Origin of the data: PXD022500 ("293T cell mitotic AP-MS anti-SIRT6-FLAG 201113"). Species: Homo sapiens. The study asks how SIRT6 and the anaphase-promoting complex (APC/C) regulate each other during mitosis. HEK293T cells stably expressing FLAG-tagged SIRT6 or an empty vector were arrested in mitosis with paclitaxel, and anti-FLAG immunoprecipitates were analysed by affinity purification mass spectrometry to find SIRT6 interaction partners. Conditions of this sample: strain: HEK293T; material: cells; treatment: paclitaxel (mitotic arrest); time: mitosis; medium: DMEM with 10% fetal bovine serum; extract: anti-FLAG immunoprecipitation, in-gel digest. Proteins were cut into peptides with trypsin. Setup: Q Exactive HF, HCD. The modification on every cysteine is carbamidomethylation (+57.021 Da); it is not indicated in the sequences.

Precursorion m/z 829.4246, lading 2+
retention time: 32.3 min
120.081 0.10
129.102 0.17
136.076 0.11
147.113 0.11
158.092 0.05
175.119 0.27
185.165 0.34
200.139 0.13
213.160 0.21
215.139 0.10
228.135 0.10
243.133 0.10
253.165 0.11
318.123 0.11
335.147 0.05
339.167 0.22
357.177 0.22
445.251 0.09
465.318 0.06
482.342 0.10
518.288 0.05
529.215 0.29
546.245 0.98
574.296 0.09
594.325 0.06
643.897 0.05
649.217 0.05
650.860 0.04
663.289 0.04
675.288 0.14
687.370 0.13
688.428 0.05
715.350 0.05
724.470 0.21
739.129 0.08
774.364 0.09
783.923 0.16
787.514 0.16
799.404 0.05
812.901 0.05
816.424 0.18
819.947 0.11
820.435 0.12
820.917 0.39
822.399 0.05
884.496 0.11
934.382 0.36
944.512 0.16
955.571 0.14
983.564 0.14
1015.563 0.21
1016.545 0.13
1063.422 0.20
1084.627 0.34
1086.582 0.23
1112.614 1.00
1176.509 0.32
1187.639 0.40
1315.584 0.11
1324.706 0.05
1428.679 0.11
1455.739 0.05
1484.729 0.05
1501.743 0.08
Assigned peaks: y1 +R 175.119; y2 +C 335.147; y4 +PN 546.245; y5 +E 675.288; y6 +V 774.364; y7 +C 934.382; y8 +E 1063.422; y9 +L 1176.509; b2 +IV 213.160; b4 +LR 482.342; b6 +LE 724.470; b7 +C 884.496; b8 +V 983.564; b9 +E 1112.614; y1-NH3 158.092; y2-NH3 318.123; y4-NH3 529.215; y10-NH3 1315.584; y11-NH3 1428.679; b4-NH3 465.318; a2 185.165; a8 955.571; prec-H2O²⁺ 820.435; prec-NH3²⁺ 820.917; int. LE-CO 215.139; int. LE 243.133
Peptide candidates: {"IVLRLECVEPNCR": "90%"}
Elemental formula: C69H120N22O21S2
Calculated mass: 1656.8440 Da
Bond coverage: 9 of 12
Observed mass: 1656.835 Da